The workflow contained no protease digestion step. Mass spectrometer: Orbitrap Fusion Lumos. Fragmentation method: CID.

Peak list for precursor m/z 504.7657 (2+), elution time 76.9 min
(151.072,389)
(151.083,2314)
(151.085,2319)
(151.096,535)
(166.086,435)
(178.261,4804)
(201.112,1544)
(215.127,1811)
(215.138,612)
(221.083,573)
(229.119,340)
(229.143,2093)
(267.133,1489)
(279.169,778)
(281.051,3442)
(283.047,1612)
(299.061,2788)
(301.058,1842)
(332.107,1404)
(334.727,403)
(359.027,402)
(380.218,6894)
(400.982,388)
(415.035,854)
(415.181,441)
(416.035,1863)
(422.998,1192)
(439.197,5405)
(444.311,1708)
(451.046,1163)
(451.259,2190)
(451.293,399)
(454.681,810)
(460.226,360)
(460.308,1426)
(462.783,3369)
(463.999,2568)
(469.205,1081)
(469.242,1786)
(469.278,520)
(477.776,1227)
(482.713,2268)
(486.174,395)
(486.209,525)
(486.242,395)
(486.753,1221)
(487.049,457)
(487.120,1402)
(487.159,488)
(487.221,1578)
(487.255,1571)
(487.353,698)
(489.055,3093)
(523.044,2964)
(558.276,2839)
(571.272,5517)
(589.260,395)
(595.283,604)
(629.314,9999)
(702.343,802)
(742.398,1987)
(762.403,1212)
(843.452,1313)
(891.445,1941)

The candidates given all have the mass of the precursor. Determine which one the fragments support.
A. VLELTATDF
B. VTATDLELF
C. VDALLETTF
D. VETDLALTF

(D)

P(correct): 0.99
Ion assignments:
166.086  y1
229.119  b2
267.133  y2
380.218  y3
451.259  y4
558.276  b5
629.314  b6
742.398  b7
762.403  y7-H2O
843.452  b8
891.445  y8-H2O